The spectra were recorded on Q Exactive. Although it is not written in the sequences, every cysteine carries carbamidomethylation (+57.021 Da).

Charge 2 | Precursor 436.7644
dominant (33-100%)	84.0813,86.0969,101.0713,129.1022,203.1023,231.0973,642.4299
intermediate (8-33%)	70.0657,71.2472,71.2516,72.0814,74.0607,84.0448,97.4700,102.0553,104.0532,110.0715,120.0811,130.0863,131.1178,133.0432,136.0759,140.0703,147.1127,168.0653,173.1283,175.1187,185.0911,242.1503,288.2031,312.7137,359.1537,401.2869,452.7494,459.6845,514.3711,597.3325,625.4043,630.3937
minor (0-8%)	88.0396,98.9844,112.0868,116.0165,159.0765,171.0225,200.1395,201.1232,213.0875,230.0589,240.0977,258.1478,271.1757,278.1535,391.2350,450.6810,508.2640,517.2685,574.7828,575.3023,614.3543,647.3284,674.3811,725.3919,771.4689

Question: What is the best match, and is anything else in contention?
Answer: TEQLIIR
Match confidence: 90%

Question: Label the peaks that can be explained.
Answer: 175.1187 [y1], 288.2031 [y2], 401.2869 [y3], 514.3711 [y4], 642.4299 [y5], 771.4689 [y6], 231.0973 [b2], 359.1537 [b3], 271.1757 [y2-NH3], 625.4043 [y5-NH3], 213.0875 [b2-H2O], 74.0607 [a1], 203.1023 [a2], 242.1503 [int QL], 84.0448 [imm. E-H2O], 86.0969 [imm. L/I], 101.0713 [imm. Q], 102.0553 [imm. E], 112.0868 [imm. R-NH3]